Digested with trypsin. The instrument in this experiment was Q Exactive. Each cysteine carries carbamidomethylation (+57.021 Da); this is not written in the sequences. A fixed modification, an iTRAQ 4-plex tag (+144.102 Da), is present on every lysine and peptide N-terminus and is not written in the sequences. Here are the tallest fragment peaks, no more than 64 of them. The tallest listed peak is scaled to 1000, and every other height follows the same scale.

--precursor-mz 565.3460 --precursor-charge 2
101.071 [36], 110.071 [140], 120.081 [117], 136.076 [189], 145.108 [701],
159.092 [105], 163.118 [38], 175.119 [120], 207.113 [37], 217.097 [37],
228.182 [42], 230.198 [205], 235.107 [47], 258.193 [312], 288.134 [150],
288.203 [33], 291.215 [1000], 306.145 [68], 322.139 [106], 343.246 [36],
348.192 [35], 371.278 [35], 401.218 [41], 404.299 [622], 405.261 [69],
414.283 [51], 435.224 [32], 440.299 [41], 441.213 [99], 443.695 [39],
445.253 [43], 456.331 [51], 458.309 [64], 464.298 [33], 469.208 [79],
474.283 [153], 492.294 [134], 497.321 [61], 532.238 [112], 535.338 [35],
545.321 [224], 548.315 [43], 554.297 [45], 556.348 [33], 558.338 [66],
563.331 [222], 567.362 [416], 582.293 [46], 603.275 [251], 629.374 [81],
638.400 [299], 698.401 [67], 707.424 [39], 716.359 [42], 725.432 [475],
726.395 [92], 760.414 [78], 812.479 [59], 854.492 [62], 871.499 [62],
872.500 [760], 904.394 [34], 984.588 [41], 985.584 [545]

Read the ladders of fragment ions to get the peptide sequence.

The precursor appears at m/z 565.3460 with charge 2+; its neutral mass is 1128.677 Da.

Here is the y series, read from the C-terminus and starting from water plus a proton (19.018):
y1 291.215: +272.197 = K(+144.10)
y2 404.299: +113.084 = L/I
y3 567.362: +163.063 = Y
y4 638.400: +71.038 = A
y5 725.432: +87.032 = S
y6 872.500: +147.068 = F
Intact peptide (MH+) less the final y ion: 257.18 = L/I with the terminal +144.10

b ladder, starting at 1.007 for a proton, read from the N-terminus:
b1 258.193: +257.186 = L/I with the terminal +144.10
b2 405.261: +147.068 = F
b3 492.294: +87.033 = S
b4 563.331: +71.037 = A
b5 726.395: +163.064 = Y
From the last b ion to the whole peptide (MH+ - H2O): 385.28 = possibly K(+144.10) + L/I

matched_peptide = IFSAYIK; calculated_mass = 1128.679 Da. These steps cannot tell L from I.

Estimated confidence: firm, 99%
Peak labels: y1 = 291.215; y6 = 872.500; intact tag = 145.108; y2 = 404.299; y5 = 725.432; y3 = 567.362; b1 = 258.193; y4 = 638.400; b4-18 = 545.321; b4 = 563.331; a1 = 230.198; imm Y = 136.076; b3-18 = 474.283; int FSA-18 = 288.134; b3 = 492.294; imm F = 120.081; int SAY = 322.139; b5 = 726.395; int FSAY = 469.208; b2 = 405.261; int FSA = 306.145; a5 = 698.401; y6-18 = 854.492; int FS = 235.107; y5-18 = 707.424; int FS-18 = 217.097; int FS-28 = 207.113; int AYI = 348.192; a4 = 535.338; a3 = 464.298; int SAYI = 435.224